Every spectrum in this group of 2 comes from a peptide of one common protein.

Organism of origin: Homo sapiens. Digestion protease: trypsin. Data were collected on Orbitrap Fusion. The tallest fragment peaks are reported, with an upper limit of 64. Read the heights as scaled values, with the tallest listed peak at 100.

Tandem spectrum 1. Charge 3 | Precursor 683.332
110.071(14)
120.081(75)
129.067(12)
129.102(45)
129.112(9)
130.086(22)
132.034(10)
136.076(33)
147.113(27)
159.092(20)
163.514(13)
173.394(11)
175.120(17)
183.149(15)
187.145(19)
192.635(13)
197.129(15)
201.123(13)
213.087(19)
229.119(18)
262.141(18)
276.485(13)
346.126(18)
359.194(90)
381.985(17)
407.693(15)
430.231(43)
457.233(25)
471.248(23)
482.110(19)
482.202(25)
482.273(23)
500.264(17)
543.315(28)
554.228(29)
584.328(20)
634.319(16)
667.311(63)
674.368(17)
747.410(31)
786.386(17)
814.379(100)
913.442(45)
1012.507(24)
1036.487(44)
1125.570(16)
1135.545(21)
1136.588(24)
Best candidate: HESAEIFVVC[Carboxymethyl]QGFLAPDK (0.99)
Peaks accounted for:
110.071(14) imm(H)
120.081(75) imm(F)
129.067(12) n/a
129.102(45) y1-H2O
129.112(9) n/a
130.086(22) y1-NH3
132.034(10) n/a
136.076(33) n/a
147.113(27) y1
159.092(20) n/a
163.514(13) n/a
173.394(11) n/a
175.120(17) n/a
183.149(15) n/a
187.145(19) n/a
192.635(13) n/a
197.129(15) n/a
201.123(13) n/a
213.087(19) internal PD
229.119(18) n/a
262.141(18) y2
276.485(13) n/a
346.126(18) n/a
359.194(90) y3
381.985(17) n/a
407.693(15) b7^2+
430.231(43) y4
457.233(25) b8^2+
471.248(23) n/a
482.110(19) n/a
482.202(25) n/a
482.273(23) n/a
500.264(17) n/a
543.315(28) y5
554.228(29) b5
584.328(20) n/a
634.319(16) n/a
667.311(63) b6
674.368(17) n/a
747.410(31) y7
786.386(17) a7
814.379(100) b7
913.442(45) b8
1012.507(24) b9
1036.487(44) y9
1125.570(16) n/a
1135.545(21) y10
1136.588(24) n/a

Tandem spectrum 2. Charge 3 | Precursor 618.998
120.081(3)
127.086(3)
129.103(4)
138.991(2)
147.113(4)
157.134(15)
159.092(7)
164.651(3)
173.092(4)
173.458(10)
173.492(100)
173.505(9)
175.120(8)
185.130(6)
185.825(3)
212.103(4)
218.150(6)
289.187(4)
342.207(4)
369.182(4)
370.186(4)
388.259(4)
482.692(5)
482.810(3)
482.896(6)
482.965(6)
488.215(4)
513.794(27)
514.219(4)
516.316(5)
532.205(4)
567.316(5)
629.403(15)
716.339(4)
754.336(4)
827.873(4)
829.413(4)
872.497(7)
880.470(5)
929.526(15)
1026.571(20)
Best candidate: ALLDLC[Carboxymethyl]AAPGGWLQVAAK (0.99)
Peaks accounted for:
120.081(3) n/a
127.086(3) n/a
129.103(4) y1-H2O
138.991(2) n/a
147.113(4) y1
157.134(15) a2
159.092(7) imm(W)
164.651(3) n/a
173.092(4) n/a
173.458(10) n/a
173.492(100) n/a
173.505(9) n/a
175.120(8) n/a
185.130(6) b2
185.825(3) n/a
212.103(4) internal PGG
218.150(6) y2
289.187(4) y3
342.207(4) n/a
369.182(4) n/a
370.186(4) n/a
388.259(4) y4
482.692(5) n/a
482.810(3) n/a
482.896(6) n/a
482.965(6) n/a
488.215(4) n/a
513.794(27) y10^2+
514.219(4) n/a
516.316(5) y5
532.205(4) n/a
567.316(5) n/a
629.403(15) y6
716.339(4) n/a
754.336(4) n/a
827.873(4) n/a
829.413(4) b8
872.497(7) y8
880.470(5) n/a
929.526(15) y9
1026.571(20) y10

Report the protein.
pre-rRNA 2'-O-ribose RNA methyltransferase FTSJ3 (FTSJ3, Q8IY81).

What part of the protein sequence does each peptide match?
ALLDLCAAPGGWLQVAAK (47-64), HESAEIFVVCQGFLAPDK (188-205).

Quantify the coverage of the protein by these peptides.
The coverage comes to 36 of 847 residues, or 4%.